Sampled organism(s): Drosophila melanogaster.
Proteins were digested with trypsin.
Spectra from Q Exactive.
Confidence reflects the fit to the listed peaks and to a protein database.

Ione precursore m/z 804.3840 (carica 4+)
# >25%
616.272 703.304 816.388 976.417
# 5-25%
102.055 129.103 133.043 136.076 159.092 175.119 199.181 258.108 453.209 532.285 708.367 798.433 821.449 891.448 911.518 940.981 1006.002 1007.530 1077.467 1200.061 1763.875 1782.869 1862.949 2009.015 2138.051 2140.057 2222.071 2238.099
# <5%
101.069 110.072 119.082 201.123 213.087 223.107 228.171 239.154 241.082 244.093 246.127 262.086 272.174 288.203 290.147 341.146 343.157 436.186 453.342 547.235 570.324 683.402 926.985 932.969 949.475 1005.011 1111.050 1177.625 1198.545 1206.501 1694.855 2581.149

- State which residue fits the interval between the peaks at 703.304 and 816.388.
  Measured gap 113.084 versus residue mass 113.084: a match to leucine or isoleucine (L/I).

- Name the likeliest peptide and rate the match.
    VKDQVIDIMSWIHESVQETC[+57.0215]LSYYDR (high, 98%)

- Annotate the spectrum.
  imm E at 102.055, imm H at 110.072, imm C(cam) at 133.043, imm Y at 136.076, imm W at 159.092, y(1) at 175.119, int LS at 201.123, b(2) at 228.171, int DQ at 244.093, int QE at 258.108, int TC[+57.0215] at 262.086, y(2) at 290.147, y(3)-NH3 at 436.186, y(3) at 453.209, b(5) at 570.324, y(4) at 616.272, b(6) at 683.402, y(5) at 703.304, b(7) at 798.433, y(6) at 816.388, b(15) 2+ at 891.448, b(8) at 911.518, b(16) 2+ at 940.981, y(7) at 976.417, b(17) 2+ at 1005.011, y(8) at 1077.467, b(19)-H2O 2+ at 1111.050, b(20) 2+ at 1200.061, y(9) at 1206.501, b(14) at 1694.855, b(15)-H2O at 1763.875, b(16)-H2O at 1862.949, b(17) at 2009.015, b(18) at 2138.051, b(19)-NH3 at 2222.071

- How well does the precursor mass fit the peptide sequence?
  The computed m/z is 804.3850; the error is therefore -1.3 ppm.

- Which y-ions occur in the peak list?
  y1, y2, y3, y4, y5, y6, y7, y8 and y9.

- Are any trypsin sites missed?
  1 (after K2).